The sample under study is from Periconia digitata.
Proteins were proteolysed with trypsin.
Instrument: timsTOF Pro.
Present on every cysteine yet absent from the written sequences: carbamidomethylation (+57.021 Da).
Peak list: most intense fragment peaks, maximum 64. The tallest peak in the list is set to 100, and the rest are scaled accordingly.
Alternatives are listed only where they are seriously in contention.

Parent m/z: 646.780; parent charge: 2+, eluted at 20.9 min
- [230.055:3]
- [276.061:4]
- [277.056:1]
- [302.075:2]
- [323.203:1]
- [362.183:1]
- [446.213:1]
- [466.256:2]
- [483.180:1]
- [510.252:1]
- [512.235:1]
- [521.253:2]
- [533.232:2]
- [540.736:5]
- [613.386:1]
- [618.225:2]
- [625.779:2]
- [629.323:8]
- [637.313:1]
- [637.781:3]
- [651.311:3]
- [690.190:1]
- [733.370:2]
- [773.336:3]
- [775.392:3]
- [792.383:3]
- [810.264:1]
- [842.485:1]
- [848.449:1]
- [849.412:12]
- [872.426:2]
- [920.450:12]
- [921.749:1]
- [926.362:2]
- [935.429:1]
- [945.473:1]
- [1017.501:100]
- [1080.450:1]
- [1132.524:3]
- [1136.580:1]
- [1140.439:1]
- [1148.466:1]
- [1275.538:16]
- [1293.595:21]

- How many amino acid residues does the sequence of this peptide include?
  It has 11 residues.

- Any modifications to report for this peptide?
  Modifications to report: none.

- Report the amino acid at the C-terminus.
  Lysine, symbol K.

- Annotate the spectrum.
  276.061 (b2); 466.256 (y4); 629.323 (y5); 637.781 (parent-18^2+); 651.311 (int(PAGYYV)); 792.383 (y6); 849.412 (y7); 920.450 (y8); 926.362 (b8); 1017.501 (y9); 1132.524 (y10)

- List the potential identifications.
  CDPAGYYVGYK (99%)